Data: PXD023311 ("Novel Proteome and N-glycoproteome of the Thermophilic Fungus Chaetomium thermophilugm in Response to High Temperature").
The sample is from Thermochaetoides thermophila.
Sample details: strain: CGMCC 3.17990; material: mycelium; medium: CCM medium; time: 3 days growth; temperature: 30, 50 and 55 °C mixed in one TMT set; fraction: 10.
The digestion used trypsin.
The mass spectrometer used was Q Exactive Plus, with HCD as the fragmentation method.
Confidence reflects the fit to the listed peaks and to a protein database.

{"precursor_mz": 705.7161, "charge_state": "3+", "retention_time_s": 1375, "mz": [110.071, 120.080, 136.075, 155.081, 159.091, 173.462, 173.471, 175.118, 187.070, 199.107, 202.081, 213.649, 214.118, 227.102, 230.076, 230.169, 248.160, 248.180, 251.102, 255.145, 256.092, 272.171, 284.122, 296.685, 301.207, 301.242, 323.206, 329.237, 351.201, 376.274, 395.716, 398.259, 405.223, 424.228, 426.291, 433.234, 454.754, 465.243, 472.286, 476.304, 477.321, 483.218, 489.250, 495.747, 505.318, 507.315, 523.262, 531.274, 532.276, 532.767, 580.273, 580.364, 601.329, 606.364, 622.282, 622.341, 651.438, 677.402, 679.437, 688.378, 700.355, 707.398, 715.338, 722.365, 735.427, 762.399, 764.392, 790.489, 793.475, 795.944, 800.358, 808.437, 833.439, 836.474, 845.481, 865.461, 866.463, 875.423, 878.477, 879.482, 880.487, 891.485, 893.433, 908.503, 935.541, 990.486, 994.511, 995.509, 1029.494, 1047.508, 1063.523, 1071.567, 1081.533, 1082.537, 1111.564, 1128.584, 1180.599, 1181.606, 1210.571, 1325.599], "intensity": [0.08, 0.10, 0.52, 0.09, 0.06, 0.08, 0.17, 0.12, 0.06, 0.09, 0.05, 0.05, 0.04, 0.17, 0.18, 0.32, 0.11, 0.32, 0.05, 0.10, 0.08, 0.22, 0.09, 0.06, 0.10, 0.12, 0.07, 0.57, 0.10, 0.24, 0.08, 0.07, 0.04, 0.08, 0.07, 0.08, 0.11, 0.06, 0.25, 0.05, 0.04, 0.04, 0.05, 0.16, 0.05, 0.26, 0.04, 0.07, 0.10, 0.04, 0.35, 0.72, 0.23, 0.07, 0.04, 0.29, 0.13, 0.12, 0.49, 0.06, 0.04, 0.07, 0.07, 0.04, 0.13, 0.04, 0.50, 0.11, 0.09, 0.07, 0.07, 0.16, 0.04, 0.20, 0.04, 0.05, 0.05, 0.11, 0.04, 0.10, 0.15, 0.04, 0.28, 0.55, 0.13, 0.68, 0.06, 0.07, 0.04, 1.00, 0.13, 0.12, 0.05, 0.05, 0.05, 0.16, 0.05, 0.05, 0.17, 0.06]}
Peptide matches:
1) (+229.16)-APPPSEGESVVTIDMK(+229.16): 90%
Calculated monoisotopic mass: 2114.1335 Da | Explained intensity: 17% | Protein match: Ribosomal protein/NADH dehydrogenase domain-containing protein (CTHT_0008640, G0S040) | Position in protein: 110-125 | Measured neutral mass: 2114.126 Da | Residues whose order the peaks leave open: S5-E6
Interpreted peaks:
m/z 376.274: y1
m/z 507.315: y2
m/z 622.341: y3
m/z 735.427: y4
m/z 836.474: y5
m/z 935.541: y6
m/z 762.399: y12(2+)
m/z 301.207: b1
m/z 398.259: b2
m/z 808.437: b6
m/z 865.461: b7
m/z 994.511: b8
m/z 1081.533: b9
m/z 1180.599: b10
m/z 1063.523: b9-18
m/z 230.169: cleaved tag
m/z 866.463: b7+i
m/z 995.509: b8+i
m/z 1082.537: b9+i
m/z 1181.606: b10+i
Further peaks fit a co-eluting peptide: (+229.16)-VPPGVNDYGPEYESLPR (3+), giving y1 175.118, y2 272.171, b2 426.291, y4 472.286, b4 580.364, y5 601.329, b5 679.437, y6 764.392, b6 793.475, y7 893.433, b7 908.503, y8 990.486, y9 1047.508, b8 1071.567, b9 1128.584, y10 1210.571, y11 1325.599